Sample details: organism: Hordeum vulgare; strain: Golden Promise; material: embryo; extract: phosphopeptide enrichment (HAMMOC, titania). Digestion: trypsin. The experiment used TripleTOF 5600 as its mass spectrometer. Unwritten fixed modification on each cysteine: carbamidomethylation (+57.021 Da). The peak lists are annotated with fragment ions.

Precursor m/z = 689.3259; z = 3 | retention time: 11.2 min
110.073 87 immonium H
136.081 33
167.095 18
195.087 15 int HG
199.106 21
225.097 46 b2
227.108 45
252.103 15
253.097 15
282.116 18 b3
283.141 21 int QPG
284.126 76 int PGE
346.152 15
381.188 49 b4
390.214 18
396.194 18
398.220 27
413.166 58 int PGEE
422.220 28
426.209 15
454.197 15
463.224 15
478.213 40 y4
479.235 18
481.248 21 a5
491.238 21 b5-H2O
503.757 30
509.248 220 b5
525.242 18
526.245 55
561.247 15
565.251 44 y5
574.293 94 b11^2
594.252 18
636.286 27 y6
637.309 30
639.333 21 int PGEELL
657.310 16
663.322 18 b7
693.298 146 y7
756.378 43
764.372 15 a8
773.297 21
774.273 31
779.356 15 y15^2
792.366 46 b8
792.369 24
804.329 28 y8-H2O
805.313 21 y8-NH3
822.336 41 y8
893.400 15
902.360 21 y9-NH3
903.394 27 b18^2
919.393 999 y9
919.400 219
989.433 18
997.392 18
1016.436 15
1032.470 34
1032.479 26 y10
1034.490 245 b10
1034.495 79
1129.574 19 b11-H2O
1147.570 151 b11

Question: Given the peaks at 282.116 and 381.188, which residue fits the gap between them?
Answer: Delta = 99.072; match: valine (V) (residue mass 99.068).

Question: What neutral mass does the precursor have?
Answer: Computed: 2064.956 Da. Method: (m/z − 1.00728) × 3.

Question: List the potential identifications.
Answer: SHGVQPGEELLPEGASCGNK, 99%